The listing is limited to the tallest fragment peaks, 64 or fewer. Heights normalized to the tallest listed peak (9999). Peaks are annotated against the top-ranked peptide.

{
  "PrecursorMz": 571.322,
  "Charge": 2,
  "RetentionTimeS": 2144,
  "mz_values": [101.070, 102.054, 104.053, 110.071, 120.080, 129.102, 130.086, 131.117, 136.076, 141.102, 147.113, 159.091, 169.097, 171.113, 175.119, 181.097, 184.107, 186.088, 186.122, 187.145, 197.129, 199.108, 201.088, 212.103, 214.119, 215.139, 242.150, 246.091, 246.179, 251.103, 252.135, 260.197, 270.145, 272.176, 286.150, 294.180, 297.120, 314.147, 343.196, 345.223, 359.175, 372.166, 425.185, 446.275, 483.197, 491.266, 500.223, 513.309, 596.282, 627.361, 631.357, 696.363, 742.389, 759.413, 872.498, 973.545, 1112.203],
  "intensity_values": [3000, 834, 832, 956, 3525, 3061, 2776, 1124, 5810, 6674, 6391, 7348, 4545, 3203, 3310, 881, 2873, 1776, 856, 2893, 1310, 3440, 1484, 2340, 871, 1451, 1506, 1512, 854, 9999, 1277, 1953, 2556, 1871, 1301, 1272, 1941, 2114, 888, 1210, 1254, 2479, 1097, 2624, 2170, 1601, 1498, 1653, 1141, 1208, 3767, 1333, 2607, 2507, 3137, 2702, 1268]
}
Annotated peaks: 101.070 (Imm-Q) | 129.102 (y1-H2O) | 130.086 (y1-NH3) | 141.102 (a2) | 147.113 (y1) | 159.091 (Imm-W) | 169.097 (b2) | 242.150 (a3) | 252.135 (b3-H2O) | 260.197 (y2) | 270.145 (b3) | 314.147 (internal-QGQ) | 343.196 (internal-TLQ) | 372.166 (internal-GQW) | 446.275 (y3) | 500.223 (internal-QGQW) | 631.357 (y5) | 696.363 (b7) | 742.389 (y6-NH3) | 759.413 (y6) | 872.498 (y7) | 973.545 (y8)
Assignment: APTLQGQWIK
Estimated confidence: confident
Theoretical neutral mass: 1140.6291 Da
Explained intensity: 48%
Bonds covered: 7 of 9
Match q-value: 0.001

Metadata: Sample origin: Arabidopsis thaliana. Experimental condition: material: flowers; genotype: ILP1-GFP transgenic; treatment: pull-down with ILP1-GFP bait; extract: GFP-Trap immunoprecipitate. The proteins underwent trypsin digestion. Mass spectrometer: LTQ Orbitrap Elite. Fragmentation method: HCD.